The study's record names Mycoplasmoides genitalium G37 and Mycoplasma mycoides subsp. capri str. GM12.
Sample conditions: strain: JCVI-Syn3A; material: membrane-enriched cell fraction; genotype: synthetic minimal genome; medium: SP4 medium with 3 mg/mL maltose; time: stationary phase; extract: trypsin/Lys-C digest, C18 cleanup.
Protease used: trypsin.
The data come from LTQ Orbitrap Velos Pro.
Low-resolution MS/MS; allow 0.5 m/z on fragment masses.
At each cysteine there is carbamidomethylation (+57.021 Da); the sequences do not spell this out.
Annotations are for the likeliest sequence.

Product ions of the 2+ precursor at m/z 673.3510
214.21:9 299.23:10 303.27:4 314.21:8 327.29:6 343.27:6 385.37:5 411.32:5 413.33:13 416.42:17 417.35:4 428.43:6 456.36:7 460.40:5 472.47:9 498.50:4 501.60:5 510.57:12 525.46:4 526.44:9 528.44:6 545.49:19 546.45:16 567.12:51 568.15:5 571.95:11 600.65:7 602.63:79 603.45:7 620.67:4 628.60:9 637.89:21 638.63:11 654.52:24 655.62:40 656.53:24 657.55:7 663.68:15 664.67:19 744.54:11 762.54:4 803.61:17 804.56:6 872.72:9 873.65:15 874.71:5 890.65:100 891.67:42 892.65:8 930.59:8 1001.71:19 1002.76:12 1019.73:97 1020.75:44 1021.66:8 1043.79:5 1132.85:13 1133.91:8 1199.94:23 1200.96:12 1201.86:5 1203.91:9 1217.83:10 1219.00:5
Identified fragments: 303.27 y2+, 416.42 y3+, 545.49 y4+, 803.61 y6+, 890.65 y7+, 1019.73 y8+, 510.57 y8++, 1132.85 y9+, 567.12 y9++, 1203.91 y10+, 602.63 y10++, 214.21 b3+, 327.29 b4+, 456.36 b5+, 930.59 b9+, 1043.79 b10+, 528.44 y4-NH3+, 873.65 y7-NH3+, 1001.71 y8-H2O+, 525.46 b6-H2O+, 654.52 b7-H2O+, 428.43 a5+, 664.67 precursor-H2O++, 417.35 y3+ isotope, 804.56 y6+ isotope, 874.71 y7-NH3+ isotope, 891.67 y7+ isotope, 1002.76 y8-H2O+ isotope, 1020.75 y8+ isotope, 1133.91 y9+ isotope
Possible identities:
1. AAAIESEEELRK	99%
Modifications: none
Intensity explained: 65%
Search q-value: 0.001
Protein match: Cell division protein FtsZ (ftsZ, A0AAE2EJT1)
Measured neutral mass: 1344.687 Da
Residues whose order the peaks leave open: R11-K12